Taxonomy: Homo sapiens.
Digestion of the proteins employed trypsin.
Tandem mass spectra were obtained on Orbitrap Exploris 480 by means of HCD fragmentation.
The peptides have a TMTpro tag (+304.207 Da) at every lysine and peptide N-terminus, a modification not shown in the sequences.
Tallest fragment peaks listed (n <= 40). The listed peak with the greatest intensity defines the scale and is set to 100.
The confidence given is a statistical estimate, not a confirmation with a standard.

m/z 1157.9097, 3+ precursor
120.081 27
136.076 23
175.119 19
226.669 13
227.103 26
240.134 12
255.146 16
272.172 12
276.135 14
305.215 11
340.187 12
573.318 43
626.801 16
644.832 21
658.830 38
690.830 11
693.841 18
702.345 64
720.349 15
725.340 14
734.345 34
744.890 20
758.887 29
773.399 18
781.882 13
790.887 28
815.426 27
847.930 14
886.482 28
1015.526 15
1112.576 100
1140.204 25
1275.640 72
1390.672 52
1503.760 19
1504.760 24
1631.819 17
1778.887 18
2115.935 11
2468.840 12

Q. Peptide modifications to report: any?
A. Yes, it bears oxidation on M6.

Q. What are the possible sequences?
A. QRDSEM[Oxidation]GQQSLLFQIDYPEIAEGIMPR
Probability correct: 0.99

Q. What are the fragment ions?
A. 120.081: imm F; 136.076: imm Y; 175.119: y1; 227.103: int(PE); 255.146: y2-NH3; 272.172: y2; 276.135: int(FQ); 305.215: whole tag; 340.187: int(PEI); 573.318: y5; 626.801: b8++; 690.830: b9++; 725.340: b10-H2O++; 734.345: b10++; 773.399: y7; 781.882: b11-H2O++; 790.887: b11++; 886.482: y8; 1015.526: y9; 1112.576: y10; 1275.640: y11; 1390.672: y12; 1503.760: y13; 1504.760: y13 13C; 1631.819: y14; 1778.887: y15

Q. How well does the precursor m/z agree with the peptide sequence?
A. -1.8 ppm, based on a calculated m/z of 1157.9118.

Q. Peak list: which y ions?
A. y1, y2, y5, y7, y8, y9, y10, y11, y12, y13, y14 and y15.